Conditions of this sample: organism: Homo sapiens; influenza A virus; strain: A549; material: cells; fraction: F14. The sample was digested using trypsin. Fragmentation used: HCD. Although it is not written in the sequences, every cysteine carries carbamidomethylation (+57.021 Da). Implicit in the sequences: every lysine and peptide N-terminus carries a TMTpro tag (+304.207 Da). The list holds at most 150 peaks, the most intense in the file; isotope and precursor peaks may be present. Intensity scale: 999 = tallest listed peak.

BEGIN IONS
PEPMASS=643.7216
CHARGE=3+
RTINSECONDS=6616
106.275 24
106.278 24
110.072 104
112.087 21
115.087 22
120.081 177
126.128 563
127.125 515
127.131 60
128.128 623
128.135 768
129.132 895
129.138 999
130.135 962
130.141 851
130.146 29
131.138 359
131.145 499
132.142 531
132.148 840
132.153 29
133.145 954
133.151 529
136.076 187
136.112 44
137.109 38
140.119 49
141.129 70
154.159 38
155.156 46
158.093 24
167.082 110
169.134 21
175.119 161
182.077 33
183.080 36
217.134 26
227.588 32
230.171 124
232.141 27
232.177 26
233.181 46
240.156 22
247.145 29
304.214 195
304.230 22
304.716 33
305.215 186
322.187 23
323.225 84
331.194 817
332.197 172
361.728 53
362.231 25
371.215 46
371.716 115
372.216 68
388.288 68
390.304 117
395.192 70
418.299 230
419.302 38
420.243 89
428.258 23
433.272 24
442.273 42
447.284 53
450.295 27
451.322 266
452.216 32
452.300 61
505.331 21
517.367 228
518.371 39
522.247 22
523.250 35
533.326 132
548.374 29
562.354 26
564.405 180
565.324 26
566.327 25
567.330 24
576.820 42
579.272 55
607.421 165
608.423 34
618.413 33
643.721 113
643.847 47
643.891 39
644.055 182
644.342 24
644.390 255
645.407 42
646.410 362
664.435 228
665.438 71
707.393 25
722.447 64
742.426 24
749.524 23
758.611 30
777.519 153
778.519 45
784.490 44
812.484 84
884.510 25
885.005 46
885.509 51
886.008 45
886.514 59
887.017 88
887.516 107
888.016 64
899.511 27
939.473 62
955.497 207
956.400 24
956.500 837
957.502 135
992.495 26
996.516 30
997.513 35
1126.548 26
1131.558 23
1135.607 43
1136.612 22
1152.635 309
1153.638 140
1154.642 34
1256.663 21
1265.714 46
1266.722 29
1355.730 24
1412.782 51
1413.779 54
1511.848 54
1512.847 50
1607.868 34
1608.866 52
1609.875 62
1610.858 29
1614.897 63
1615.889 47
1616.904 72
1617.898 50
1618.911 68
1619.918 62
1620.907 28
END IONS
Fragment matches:
y1 175.12
y2 607.42
y2++ 304.21
y3 722.45
y3++ 361.73
y7 1152.64
y7++ 576.82
y8 1265.71
y9 1412.78
y10 1511.85
b1 418.30
b2 517.37
b3 664.44
b4 777.52
y1-NH3 158.09
y7-NH3 1135.61
a1 390.30
a4 749.52
precursor+++ 643.72
imm. R-NH3 112.09
imm. F 120.08
cleaved tag 305.22
tag reporter 126.13
tag reporter 127.13
tag reporter 127.13
tag reporter 128.13
tag reporter 128.14
tag reporter 129.13
tag reporter 129.14
tag reporter 130.14
tag reporter 130.14
tag reporter 130.15
tag reporter 131.14
tag reporter 131.15
tag reporter 132.14
tag reporter 132.15
tag reporter 132.15
tag reporter 133.15
tag reporter 133.15
y2++ M+1 304.72
y3++ M+1 362.23
b1 M+1 419.30
b2 M+1 518.37
y2 M+1 608.42
precursor+++ M+1 644.06
precursor+++ M+2 644.39
b3 M+1 665.44
b4 M+1 778.52
y7-NH3 M+1 1136.61
y7 M+1 1153.64
y7 M+2 1154.64
y8 M+1 1266.72
y9 M+1 1413.78
y10 M+1 1512.85
Likeliest peptide: LVFLPFADDKR
Match probability: 99%
PTMs: only the fixed ones | Elemental formula: C79[13C]14H147N17[15N]4O22 | Mass error: +2.5 ppm | Cleavages seen: 7 of 10 | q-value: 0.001 | From protein: X-ray repair cross-complementing protein 6 (XRCC6, P12956) | Location: 434-444 | Taxon: Homo sapiens